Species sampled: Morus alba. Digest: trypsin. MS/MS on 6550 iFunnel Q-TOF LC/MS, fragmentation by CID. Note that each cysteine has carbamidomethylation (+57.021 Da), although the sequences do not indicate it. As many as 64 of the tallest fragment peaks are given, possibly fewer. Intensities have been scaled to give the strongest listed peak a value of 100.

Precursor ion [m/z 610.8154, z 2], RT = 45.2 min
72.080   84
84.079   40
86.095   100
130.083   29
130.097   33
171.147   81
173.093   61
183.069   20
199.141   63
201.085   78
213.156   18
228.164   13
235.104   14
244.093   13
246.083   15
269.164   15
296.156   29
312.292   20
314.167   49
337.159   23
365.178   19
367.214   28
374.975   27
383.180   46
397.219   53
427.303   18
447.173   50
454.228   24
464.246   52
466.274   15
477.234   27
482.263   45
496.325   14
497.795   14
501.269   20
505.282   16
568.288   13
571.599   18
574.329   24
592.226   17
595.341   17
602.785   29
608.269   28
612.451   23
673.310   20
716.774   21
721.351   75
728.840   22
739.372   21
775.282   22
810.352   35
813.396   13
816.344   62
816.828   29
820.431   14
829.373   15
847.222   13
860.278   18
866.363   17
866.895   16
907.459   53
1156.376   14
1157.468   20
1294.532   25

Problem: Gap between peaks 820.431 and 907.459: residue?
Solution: Between the peaks lies a gap of 87.028, matching serine (S), for which the residue mass is 87.032.

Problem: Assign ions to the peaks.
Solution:
- y4, 477.234
- y5 +M, 608.269
- y6 +I, 721.351
- y7 +V, 820.431
- y8 +S, 907.459
- y8^2+, 454.228
- b2 +EA, 201.085
- b3 +I, 314.167
- b3-H2O, 296.156
- b5-H2O, 482.263
- b6-H2O, 595.341
- a2, 173.093
- V immonium, 72.080
- K-NH3 immonium, 84.079
- L/I immonium, 86.095

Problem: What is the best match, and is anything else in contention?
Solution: EAISVIMNESK, probability 99%

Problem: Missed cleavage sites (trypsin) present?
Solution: No missed cleavages.